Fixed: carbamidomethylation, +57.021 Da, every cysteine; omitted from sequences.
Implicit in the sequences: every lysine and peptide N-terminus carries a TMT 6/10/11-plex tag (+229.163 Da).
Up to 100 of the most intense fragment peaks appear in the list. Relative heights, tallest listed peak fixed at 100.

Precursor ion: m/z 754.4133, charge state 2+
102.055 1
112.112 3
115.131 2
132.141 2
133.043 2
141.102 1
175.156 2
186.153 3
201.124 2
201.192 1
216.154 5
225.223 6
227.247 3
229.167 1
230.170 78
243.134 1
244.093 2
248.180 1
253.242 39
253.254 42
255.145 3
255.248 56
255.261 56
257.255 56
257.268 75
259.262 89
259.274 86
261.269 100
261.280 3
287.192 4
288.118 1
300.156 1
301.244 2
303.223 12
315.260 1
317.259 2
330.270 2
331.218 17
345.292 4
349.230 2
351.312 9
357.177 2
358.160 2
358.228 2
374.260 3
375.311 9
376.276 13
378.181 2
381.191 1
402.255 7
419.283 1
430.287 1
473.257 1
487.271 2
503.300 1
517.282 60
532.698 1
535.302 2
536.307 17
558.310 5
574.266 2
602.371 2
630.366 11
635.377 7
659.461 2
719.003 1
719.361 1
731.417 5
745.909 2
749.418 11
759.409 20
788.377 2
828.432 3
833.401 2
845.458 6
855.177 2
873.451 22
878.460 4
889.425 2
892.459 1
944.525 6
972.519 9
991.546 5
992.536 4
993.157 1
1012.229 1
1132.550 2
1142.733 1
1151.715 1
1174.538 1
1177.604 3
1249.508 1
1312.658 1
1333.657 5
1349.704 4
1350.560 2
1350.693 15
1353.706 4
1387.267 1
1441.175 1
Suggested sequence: TADIENVCK (0.99)
Precursor mass error: +0.2 ppm
Share of listed intensity explained: 30%
Protein match: C-factor (MGAL_10B003712, A0A8B6HE75)
Residues: 65-73
Protein's organism: Mytilus galloprovincialis
Observed mass: 1506.812 Da
Stretches of unproven order: none
Explained peaks:
- immonium E, 102.06
- immonium C(cam), 133.04
- whole tag, 230.17
- internal-ADI, 300.16
- a1, 303.22
- b1, 331.22
- internal-IEN, 357.18
- internal-DIE, 358.16
- a2, 374.26
- y1, 376.28
- b2, 402.26
- y6-18(2+), 487.27
- b3, 517.28
- y2, 536.31
- a4, 602.37
- b4, 630.37
- y3, 635.38
- a5, 731.42
- y4, 749.42
- b5, 759.41
- a6, 845.46
- b6, 873.45
- y5, 878.46
- a7, 944.53
- b7, 972.52
- y6, 991.55
- b8, 1132.55
- y8, 1177.60

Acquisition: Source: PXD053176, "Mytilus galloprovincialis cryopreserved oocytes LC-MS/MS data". Taxon: Mytilus galloprovincialis. Experimental condition: material: oocytes; multiplexed conditions: seawater control, DMSO 1.5 M, ethylene glycol 1.5 M, each cryoprotectant with flash freezing or monitored slow freezing; fraction: 3. Enzyme used for proteolysis: trypsin. Instrument | LTQ Orbitrap Elite.